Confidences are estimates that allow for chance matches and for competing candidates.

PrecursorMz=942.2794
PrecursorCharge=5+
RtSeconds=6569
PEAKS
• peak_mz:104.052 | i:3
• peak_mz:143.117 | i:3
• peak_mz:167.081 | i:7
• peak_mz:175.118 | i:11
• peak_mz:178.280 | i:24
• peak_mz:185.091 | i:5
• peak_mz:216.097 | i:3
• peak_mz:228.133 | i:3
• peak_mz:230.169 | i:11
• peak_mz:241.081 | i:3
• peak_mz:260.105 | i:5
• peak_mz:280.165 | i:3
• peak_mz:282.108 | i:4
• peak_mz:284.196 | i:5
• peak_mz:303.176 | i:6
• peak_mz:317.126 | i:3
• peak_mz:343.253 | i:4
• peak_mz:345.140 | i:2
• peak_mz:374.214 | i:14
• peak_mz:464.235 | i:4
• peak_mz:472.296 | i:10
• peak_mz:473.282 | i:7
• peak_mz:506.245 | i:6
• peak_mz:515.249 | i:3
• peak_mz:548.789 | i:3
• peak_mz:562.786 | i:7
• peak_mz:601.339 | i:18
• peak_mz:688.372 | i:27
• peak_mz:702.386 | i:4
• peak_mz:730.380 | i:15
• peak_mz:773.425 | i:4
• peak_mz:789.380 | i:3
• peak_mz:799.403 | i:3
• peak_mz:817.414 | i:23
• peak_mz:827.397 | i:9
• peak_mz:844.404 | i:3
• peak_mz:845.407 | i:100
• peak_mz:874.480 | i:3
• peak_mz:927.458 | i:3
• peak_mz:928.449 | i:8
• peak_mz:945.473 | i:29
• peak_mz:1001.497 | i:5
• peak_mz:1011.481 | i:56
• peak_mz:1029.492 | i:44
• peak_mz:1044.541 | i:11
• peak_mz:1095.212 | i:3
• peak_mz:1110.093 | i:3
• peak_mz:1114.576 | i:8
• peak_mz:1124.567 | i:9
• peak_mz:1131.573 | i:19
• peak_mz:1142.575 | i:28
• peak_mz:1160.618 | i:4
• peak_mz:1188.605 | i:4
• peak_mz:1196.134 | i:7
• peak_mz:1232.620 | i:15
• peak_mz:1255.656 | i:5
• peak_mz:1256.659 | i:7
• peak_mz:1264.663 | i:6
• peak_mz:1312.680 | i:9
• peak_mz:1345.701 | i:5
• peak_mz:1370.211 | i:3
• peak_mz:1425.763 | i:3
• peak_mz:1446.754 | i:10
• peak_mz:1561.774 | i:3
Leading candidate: (+229.16)-LEEEDPSLLGLM(+15.99)QGYMQHATK(+229.16)TAQDTLTSVQESQVAQR, toss-up; alternatively (+229.16)-LEEEDPSLLGLMQGYM(+15.99)QHATK(+229.16)TAQDTLTSVQESQVAQR, toss-up
Protein: Apolipoprotein C-III (APOC3, P12279)
Measured neutral mass: 4706.361 Da
Peak labels for the first candidate: 104.052 -> imm M, 167.081 -> PS-H2O internal, 175.118 -> y1, 185.091 -> PS internal, 216.097 -> SQ internal, 228.133 -> VQ internal, 230.169 -> intact tag, 260.105 -> MQ internal, 284.196 -> LLG internal, 303.176 -> y2, 343.253 -> b1, 345.140 -> QDT internal, 374.214 -> y3, 464.235 -> y8-H2O++, 472.296 -> b2, 473.282 -> y4, 601.339 -> b3, 688.372 -> y6, 702.386 -> a4, 730.380 -> b4, 799.403 -> y7-H2O, 817.414 -> y7, 827.397 -> b5-H2O, 845.407 -> b5, 927.458 -> y8-H2O, 928.449 -> y8-NH3, 945.473 -> y8, 1001.497 -> a7, 1011.481 -> b7-H2O, 1029.492 -> b7, 1044.541 -> y9, 1110.093 -> y18++, 1114.576 -> a8, 1124.567 -> b8-H2O, 1131.573 -> y10, 1142.575 -> b8, 1160.618 -> y19++, 1196.134 -> y20++, 1232.620 -> y11, 1255.656 -> b9, 1256.659 -> b9 iso1, 1264.663 -> y21++, 1312.680 -> b10, 1345.701 -> y12, 1425.763 -> b11, 1446.754 -> y13, 1561.774 -> y14

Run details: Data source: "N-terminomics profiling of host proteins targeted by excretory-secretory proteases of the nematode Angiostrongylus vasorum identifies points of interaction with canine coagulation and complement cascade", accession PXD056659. Species listed for the study: Canis lupus familiaris and Angiostrongylus vasorum. The sample: material: serum; health: healthy; tmt channels: Angiostrongylus vasorum ESP-treated and PBS control, 5 dogs each; extract: post-polymer N-terminal peptides (TAILS). The protease used was trypsin. Measured on Orbitrap Fusion Lumos (HCD).